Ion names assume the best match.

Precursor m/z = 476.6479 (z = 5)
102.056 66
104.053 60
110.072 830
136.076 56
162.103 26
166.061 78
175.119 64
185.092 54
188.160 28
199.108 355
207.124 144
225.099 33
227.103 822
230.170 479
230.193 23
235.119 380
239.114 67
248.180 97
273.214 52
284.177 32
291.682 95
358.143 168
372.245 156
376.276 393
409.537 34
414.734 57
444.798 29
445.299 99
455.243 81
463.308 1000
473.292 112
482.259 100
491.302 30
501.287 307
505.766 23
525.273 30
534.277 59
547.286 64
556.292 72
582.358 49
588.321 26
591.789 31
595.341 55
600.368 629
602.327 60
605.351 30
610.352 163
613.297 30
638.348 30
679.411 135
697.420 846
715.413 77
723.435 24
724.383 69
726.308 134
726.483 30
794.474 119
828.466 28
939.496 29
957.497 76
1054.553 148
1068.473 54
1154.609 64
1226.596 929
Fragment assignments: {"E immonium": 102.056, "M immonium": 104.053, "H immonium": 110.072, "internal PE-CO": 199.108, "internal PH-CO": 207.124, "internal HS": 225.099, "internal PE": 227.103, "tag ion": 230.170, "internal PH": 235.119, "a1": 273.214, "y3-H2O++": 291.682, "internal PEM": 358.143, "b2": 372.245, "y1": 376.276, "b9+++": 409.537, "y5++": 414.734, "y2-H2O": 445.299, "b6++": 455.243, "y2": 463.308, "a3": 473.292, "b3": 501.287, "b7++": 505.766, "b8-H2O++": 547.286, "b8++": 556.292, "y3-H2O": 582.358, "y3": 600.368, "a4": 610.352, "b4": 638.348, "y4-H2O": 679.411, "y4": 697.420, "y5": 828.466, "y6-H2O": 939.496, "y6": 957.497, "y7": 1054.553, "b9": 1226.596}
Possible identities: {"[+229.1629]-AAEHRDTTDVPEMPHSK[+229.1629]": 0.99}
Calculated monoisotopic mass: 2378.2054 Da
Precursor error: -1.0 ppm
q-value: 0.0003
Protein: Tyrosine-protein kinase ABL1 (ABL1, P00519)
Stretches of unproven order: A1-A2, R5-D6

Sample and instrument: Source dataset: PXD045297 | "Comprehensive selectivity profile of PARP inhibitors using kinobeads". The biological material was derived from Homo sapiens. Conditions of this sample: material: lysate mix of HEK293, K-562, HepG2 cells and placenta; method: kinobeads pull-down, TMT labelled. The peptides come from proteins digested with trypsin.